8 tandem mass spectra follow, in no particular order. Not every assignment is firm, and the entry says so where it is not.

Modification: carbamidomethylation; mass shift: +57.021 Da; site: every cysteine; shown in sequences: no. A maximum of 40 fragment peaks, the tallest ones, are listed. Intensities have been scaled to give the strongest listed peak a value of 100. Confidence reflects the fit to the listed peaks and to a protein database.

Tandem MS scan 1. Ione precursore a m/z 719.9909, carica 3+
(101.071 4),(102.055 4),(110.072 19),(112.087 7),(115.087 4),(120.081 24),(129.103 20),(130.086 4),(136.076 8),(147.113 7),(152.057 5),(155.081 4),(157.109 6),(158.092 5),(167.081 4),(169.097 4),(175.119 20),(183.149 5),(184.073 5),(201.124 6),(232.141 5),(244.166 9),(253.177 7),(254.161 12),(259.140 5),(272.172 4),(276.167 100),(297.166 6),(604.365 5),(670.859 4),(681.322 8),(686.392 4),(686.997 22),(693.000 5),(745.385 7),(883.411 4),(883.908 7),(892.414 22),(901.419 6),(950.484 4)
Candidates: no reliable match

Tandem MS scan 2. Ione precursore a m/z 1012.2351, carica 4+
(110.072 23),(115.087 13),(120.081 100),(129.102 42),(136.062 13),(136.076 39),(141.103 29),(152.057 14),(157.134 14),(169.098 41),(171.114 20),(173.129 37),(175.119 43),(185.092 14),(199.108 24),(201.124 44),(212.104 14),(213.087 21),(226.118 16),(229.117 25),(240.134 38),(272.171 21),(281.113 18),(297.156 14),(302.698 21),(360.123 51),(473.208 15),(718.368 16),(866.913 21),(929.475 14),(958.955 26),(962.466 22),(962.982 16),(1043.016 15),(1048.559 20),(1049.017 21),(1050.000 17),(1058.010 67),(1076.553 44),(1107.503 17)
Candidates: not identified

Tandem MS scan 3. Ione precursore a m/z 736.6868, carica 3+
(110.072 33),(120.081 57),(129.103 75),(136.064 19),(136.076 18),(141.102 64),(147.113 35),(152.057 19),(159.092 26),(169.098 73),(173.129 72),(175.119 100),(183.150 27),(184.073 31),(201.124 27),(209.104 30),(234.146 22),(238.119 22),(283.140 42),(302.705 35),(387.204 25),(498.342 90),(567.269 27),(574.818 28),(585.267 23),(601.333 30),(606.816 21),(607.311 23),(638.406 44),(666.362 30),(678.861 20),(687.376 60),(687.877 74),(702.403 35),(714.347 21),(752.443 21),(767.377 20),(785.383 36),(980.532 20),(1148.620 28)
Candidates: unidentified

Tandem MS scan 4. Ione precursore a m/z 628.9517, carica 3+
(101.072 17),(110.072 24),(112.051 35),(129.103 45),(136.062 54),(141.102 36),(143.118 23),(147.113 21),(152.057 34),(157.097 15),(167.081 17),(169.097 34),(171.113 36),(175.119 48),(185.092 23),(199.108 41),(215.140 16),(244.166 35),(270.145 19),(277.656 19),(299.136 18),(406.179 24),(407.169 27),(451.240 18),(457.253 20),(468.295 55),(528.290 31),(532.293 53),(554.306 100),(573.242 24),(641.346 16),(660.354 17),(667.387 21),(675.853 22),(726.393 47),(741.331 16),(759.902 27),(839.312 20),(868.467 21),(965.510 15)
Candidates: unidentified

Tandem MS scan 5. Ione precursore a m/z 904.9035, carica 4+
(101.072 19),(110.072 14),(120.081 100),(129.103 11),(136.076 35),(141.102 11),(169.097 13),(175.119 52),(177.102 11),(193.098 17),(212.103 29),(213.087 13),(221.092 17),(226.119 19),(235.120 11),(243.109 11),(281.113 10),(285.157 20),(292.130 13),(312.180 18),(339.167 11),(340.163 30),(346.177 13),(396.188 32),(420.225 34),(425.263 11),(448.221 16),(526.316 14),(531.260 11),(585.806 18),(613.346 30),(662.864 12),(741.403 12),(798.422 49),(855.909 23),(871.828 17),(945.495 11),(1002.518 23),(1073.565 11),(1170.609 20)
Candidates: no peptide assigned

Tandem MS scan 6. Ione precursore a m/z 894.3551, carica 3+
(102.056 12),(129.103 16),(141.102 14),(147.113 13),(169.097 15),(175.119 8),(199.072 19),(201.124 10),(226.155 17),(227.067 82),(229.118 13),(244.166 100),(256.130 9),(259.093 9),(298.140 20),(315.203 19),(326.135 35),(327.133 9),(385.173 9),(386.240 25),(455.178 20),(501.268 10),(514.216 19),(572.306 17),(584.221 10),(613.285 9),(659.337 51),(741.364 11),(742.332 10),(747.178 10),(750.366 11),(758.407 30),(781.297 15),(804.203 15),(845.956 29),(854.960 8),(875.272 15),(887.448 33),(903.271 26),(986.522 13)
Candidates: none found

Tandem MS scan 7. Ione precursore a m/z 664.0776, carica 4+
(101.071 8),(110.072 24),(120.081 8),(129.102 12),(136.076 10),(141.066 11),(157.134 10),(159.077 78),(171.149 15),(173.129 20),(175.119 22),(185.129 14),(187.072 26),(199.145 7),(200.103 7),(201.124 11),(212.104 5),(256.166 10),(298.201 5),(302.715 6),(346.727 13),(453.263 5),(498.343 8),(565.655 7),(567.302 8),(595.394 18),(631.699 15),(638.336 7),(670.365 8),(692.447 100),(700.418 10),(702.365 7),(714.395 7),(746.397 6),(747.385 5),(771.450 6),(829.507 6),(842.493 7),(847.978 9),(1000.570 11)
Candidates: no confident match

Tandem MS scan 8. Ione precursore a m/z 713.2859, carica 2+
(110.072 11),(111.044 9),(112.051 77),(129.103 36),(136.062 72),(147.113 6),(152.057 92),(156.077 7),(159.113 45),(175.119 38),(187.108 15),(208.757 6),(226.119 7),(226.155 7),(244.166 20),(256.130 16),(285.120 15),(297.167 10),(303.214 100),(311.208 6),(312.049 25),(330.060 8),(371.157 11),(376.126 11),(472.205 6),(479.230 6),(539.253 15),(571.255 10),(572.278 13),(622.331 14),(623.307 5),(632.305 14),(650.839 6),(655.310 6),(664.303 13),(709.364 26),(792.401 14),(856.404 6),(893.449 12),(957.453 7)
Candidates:
- SVS[Phospho]DTM[Oxidation]SGFDKR (prob. 98%)
Formula: C54H89N16O25PS | Precursor error: -5.0 ppm
Peak identities:
  159.113 a2
  175.119 y1
  187.108 b2
  256.130 b3-H3PO4
  303.214 y2
  371.157 b4-H3PO4
  472.205 b5-H3PO4
  479.230 y8^2
  571.255 y10-H3PO4^2
  622.331 y5
  664.303 precursor-H3PO4^2
  709.364 y6
  792.401 y7-CH4SO
  856.404 y7
  893.449 y8-CH4SO
  957.453 y8

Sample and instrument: Species of origin: Neurospora crassa. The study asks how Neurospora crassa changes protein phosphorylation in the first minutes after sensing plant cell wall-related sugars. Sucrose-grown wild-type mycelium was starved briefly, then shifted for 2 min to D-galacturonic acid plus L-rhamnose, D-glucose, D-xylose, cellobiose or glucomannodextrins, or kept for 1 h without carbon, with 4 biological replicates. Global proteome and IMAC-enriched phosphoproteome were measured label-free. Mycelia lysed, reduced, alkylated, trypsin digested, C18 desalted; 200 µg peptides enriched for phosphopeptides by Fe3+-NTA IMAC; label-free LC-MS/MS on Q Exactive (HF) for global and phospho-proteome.